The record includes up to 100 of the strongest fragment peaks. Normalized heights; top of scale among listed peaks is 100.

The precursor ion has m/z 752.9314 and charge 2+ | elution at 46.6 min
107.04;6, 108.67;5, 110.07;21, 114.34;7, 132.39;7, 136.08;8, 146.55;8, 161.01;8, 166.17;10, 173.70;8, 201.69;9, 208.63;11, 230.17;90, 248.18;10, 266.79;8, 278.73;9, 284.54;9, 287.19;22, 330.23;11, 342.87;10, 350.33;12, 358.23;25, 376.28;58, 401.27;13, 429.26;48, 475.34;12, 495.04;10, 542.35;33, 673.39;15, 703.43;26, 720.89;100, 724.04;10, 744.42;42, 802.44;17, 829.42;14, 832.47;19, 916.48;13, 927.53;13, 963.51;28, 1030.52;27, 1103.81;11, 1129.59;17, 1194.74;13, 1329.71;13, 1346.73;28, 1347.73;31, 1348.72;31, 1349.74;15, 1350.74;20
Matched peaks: 376.28 = y(1); 475.34 = y(2); 703.43 = y(4); 832.47 = y(5); 963.51 = y(6); 287.19 = b(1); 358.23 = b(2); 429.26 = b(3); 542.35 = b(4); 673.39 = b(5); 802.44 = b(6); 916.48 = b(7); 1030.52 = b(8); 1129.59 = b(9); 330.23 = a(2); 401.27 = a(3); 744.42 = p-NH3++; 230.17 = intact tag
Proposed peptides:
  (tmt)-GAAIMENNVK(tmt)	0.99
Elemental formula: C59[13C]8H115N15[15N]2O19S; Bond coverage: 9 of 9; Protein match: FAD-dependent oxidoreductase domain-containing protein 1 (FOXRED1, A0ABI7YWZ9); Taxon: Felis catus; Observed mass: 1503.848 Da; Order taken from the database: none

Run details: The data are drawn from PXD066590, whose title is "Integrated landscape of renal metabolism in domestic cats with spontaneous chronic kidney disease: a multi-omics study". In terms of species, the sample is from Felis catus. Proteins were proteolysed with trypsin. Source instrument: Orbitrap Fusion Lumos.